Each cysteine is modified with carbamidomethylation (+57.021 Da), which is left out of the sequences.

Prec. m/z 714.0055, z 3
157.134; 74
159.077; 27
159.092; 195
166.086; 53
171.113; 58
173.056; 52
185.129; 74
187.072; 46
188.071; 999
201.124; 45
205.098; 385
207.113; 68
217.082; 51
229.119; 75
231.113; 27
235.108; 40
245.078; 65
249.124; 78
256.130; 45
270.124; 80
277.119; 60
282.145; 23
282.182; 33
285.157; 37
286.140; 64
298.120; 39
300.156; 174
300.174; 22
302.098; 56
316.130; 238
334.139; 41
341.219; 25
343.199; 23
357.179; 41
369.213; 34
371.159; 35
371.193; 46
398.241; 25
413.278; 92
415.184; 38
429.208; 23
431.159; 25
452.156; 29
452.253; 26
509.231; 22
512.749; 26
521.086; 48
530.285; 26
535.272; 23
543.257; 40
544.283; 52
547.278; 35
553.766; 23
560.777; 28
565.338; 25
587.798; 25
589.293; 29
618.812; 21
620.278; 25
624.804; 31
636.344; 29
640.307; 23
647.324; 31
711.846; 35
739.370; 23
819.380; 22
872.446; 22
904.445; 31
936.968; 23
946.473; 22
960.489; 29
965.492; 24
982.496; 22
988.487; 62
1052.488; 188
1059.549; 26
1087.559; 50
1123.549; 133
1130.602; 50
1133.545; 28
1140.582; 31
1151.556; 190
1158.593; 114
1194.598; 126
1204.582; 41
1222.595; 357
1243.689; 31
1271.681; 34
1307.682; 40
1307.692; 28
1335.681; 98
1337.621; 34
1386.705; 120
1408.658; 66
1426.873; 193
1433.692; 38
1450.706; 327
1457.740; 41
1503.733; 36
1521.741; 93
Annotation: 159.092 Imm-W | 205.098 y(1) | 249.124 a(2) | 277.119 b(2) | 282.145 internal EVA-H2O | 286.140 internal LGD | 300.156 internal EVA | 302.098 internal GDE | 316.130 y(2)-H2O | 334.139 y(2) | 357.179 internal QEV | 371.193 internal AIDA | 415.184 internal LGDE | 431.159 y(3)-H2O | 544.283 b(4)-NH3 | 988.487 b(8)-CH4SO | 1052.488 b(8) | 1087.559 b(9)-CH4SO | 1133.545 b(9)-H2O | 1151.556 b(9) | 1158.593 b(10)-CH4SO | 1194.598 a(10) | 1204.582 b(10)-H2O | 1222.595 b(10) | 1271.681 b(11)-CH4SO | 1307.682 a(11) | 1335.681 b(11) | 1386.705 b(12)-CH4SO | 1433.692 b(12)-NH3 | 1450.706 b(12) | 1457.740 b(13)-CH4SO | 1503.733 b(13)-H2O | 1521.741 b(13)
Peptide candidates:
  FEKRM(ox)SQEVAIDALGDEW (prob. 99%)
Modified residues: oxidation on M5
Molecular formula: C93H142N24O32S
Explained intensity: 49%
Cleavages seen: 9 of 17
Protein match: Small ribosomal subunit protein eS6 (rps-6, Q9NEN6)
Protein's organism: Caenorhabditis elegans
Neutral mass: 2138.995 Da

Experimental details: The specimen is from Caenorhabditis elegans. Recorded for this sample: strain: syp-4::ha(ie29); gfp::cosa-1(meIs8); genotype: HA-tagged SYP-4, GFP-tagged COSA-1; material: meiotic nuclei from germline; time: young adult (48 hours after L1); medium: peptone-enriched nematode growth medium with E. coli OP50; treatment: bait: anti-HA antibody (SYP-4::HA); extract: anti-HA immunoprecipitation, in-gel digestion. Digestion was done with chymotrypsin.